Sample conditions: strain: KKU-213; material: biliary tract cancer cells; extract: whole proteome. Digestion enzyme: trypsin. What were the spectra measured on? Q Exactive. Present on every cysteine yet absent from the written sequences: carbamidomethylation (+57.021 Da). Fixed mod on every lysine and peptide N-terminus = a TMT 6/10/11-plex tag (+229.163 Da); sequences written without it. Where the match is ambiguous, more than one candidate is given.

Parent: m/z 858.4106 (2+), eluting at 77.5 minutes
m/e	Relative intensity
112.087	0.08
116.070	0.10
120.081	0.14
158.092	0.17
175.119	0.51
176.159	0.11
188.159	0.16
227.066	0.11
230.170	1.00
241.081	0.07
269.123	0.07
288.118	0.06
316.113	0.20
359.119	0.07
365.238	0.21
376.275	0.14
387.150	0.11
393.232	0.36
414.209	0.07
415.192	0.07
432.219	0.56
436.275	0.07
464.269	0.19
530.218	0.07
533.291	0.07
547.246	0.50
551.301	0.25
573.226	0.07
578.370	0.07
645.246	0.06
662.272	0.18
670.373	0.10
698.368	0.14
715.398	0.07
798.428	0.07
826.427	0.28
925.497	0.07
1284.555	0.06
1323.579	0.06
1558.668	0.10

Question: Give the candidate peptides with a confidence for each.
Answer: YASFQVEN[Deamidated]DQER
Conf.: almost certain, 99%

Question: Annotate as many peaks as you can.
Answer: 112.09 R-NH3 immonium | 120.08 F immonium | 158.09 y1-NH3+ | 175.12 y1+ | 230.17 tag ion | 359.12 internal-N[Deamidated]DQ | 365.24 a1+ | 393.23 b1+ | 414.21 y3-H2O+ | 415.19 y3-NH3+ | 432.22 y3+ | 436.28 a2+ | 464.27 b2+ | 530.22 y4-NH3+ | 533.29 b3-H2O+ | 547.25 y4+ | 551.30 b3+ | 645.25 y5-NH3+ | 662.27 y5+ | 670.37 a4+ | 698.37 b4+ | 798.43 a5+ | 826.43 b5+ | 925.50 b6+ | 1323.58 y11+

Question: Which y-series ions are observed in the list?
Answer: y1, y3, y4, y5 and y11.

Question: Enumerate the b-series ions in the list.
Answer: b1, b2, b3, b4, b5 and b6.

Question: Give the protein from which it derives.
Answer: Protein transport protein Sec24C (SEC24C, P53992), residues 723 to 734.